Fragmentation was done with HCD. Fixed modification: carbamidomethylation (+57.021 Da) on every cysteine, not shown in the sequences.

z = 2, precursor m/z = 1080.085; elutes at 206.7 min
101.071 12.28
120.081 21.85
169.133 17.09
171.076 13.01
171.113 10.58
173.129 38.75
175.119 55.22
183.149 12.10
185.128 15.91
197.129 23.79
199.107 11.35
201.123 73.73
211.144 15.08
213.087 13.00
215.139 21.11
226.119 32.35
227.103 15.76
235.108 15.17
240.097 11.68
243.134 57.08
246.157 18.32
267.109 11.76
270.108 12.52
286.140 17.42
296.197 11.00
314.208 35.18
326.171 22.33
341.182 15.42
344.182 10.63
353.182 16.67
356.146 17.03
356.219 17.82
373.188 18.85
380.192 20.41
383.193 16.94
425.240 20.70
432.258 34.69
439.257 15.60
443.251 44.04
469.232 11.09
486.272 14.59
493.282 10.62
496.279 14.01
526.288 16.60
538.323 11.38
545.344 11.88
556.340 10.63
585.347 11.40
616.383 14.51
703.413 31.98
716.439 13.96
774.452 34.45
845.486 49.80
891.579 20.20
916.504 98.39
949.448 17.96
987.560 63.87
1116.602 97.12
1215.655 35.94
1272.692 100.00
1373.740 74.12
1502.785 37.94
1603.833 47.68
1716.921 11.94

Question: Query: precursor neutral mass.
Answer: Result 2158.155 Da; calc: (m/z − 1.00728) × 2.

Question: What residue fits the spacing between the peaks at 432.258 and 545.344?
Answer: The gap comes to 113.086. The residue that fits is leucine or isoleucine (L/I), residue mass 113.084.

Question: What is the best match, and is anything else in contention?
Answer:
1) TVLELTETGVEAAAASAISVAR	secure

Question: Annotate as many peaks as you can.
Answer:
mz,ion
175.119,y1
246.157,y2
432.258,y4
545.344,y5
616.383,y6
703.413,y7
774.452,y8
845.486,y9
987.560,y11
1116.602,y12
1272.692,y14
1373.740,y15
1502.785,y16
1603.833,y17
1716.921,y18
201.123,b2
314.208,b3
443.251,b4
556.340,b5
296.197,b3-H2O
425.240,b4-H2O
538.323,b5-H2O
173.129,a2
171.113,int VA
185.128,int AI
197.129,int LT-H2O
215.139,int LT
243.134,int LE
286.140,int GVE
326.171,int ELT-H2O
344.182,int ELT
356.219,int LEL

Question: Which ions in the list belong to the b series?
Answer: b2, b3, b4 and b5.